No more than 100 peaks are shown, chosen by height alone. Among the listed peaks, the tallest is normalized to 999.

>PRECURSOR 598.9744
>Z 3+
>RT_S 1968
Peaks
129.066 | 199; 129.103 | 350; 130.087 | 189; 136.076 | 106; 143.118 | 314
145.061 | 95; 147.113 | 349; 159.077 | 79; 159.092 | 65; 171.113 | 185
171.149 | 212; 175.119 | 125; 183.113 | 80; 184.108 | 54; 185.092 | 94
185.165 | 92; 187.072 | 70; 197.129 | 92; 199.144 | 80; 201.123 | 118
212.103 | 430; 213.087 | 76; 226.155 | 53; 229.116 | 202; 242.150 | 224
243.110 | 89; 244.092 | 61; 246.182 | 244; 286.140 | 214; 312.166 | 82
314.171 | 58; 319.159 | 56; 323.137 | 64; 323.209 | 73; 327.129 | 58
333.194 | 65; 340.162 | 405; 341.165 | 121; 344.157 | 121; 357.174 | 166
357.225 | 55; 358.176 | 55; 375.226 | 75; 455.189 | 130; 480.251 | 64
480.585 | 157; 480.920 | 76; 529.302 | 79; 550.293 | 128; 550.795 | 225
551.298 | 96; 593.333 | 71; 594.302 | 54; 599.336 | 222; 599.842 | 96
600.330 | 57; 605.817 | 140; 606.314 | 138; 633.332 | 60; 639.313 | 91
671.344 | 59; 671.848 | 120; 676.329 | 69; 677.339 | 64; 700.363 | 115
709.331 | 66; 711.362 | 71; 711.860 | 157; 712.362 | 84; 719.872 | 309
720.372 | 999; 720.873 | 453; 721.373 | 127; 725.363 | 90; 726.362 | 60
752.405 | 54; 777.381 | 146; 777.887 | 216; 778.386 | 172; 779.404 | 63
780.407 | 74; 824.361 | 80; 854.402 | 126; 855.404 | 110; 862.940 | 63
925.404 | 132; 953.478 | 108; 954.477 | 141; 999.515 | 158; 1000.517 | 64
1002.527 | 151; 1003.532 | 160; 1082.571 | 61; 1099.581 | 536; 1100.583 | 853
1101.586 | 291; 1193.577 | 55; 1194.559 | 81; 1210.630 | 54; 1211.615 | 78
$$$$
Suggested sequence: AGLDPNQPPKTWDEVK
Certainty: 0.99
Matched intensity: 32%
Bond coverage: 11 of 15
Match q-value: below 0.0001
Fragment annotation: b2+ at 129.066; y1-H2O+ at 129.103; y1-NH3+ at 130.087; y1+ at 147.113; W immonium at 159.092; b3+ at 242.150; y2+ at 246.182; GLD internal at 286.140; PPK internal at 323.209; DPN internal at 327.129; PNQ internal at 340.162; PNQ internal isotope at 341.165; b4+ at 357.174; b4+ isotope at 358.176; y3+ at 375.226; DPNQ internal at 455.189; y9++ at 550.293; y11++ at 671.344; y5+ at 676.329; y12-NH3++ at 711.362; y12++ at 719.872; PPKTWD internal at 725.363; PPKTWD internal isotope at 726.362; y6+ at 777.381; y8+ at 1002.527; y8+ isotope at 1003.532; y9+ at 1099.581
Looks chimeric with: SGETDDFNWK [z=2] - b2+ at 145.061; y2+ at 333.194; y4+ at 594.302; y5+ at 709.331; y6+ at 824.361; y7+ at 925.404

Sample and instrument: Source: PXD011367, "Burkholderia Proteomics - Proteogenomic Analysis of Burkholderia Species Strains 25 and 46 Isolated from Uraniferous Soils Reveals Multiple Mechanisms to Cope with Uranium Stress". The analysed material came from Burkholderia sp. H5.7(2011). Sample details: strain: SRS-46; genome: SAMN08567954; material: cells; treatment: untreated (no uranium); dose: 0 µM uranium; time: 1 day; medium: 4 M medium with 0.04% yeast extract. Protease: trypsin. Tandem mass spectra were obtained on Q Exactive.